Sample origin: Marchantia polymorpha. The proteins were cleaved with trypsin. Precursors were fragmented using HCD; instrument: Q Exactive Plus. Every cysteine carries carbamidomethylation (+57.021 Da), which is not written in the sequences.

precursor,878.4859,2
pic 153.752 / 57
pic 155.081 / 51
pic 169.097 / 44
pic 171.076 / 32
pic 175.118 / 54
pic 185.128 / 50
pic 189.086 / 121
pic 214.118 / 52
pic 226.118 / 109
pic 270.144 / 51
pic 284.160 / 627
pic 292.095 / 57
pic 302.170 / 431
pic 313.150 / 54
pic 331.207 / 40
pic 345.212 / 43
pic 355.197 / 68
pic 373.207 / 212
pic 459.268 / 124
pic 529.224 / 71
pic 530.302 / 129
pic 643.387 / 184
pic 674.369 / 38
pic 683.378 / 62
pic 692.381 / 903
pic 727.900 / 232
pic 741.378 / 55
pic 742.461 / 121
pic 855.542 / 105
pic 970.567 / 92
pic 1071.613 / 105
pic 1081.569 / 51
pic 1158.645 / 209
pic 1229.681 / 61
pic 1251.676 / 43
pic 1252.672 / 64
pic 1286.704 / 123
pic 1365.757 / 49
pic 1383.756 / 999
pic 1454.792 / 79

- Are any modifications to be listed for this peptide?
  No, there is none to report.

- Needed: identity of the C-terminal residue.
  Arginine [R].

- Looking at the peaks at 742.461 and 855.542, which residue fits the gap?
  gap=113.081; residue=leucine or isoleucine (L/I); residue mass=113.084

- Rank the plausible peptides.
  STIAPGASTDLVLAGAGVR, confident

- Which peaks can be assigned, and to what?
  - 155.081: int PG
- 169.097: int AP
- 171.076: b2-H2O
- 175.118: y1
- 185.128: int IA
- 189.086: b2
- 226.118: int APG
- 284.160: b3-H2O
- 302.170: b3
- 313.150: int PGAS
- 331.207: y3
- 345.212: a4
- 355.197: b4-H2O
- 373.207: b4
- 459.268: y5
- 529.224: int PGASTD
- 530.302: y6
- 643.387: y7
- 683.378: y15-H2O^2+
- 692.381: y15^2+
- 727.900: y16^2+
- 742.461: y8
- 855.542: y9
- 970.567: y10
- 1071.613: y11
- 1158.645: y12
- 1229.681: y13
- 1286.704: y14
- 1365.757: y15-H2O
- 1383.756: y15
- 1454.792: y16

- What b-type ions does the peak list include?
  b2, b3 and b4.

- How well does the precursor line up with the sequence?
  Error in ppm: +2.6 (calculated m/z 878.4836).

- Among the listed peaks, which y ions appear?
  y1, y3, y5, y6, y7, y8, y9, y10, y11, y12, y13, y14, y15 and y16.

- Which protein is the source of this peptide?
  Chalcone-flavonone isomerase family protein (AXG93_632s1010, A0A176WJY5), residues 102 to 120 (not unique: other genes encoding it, 1).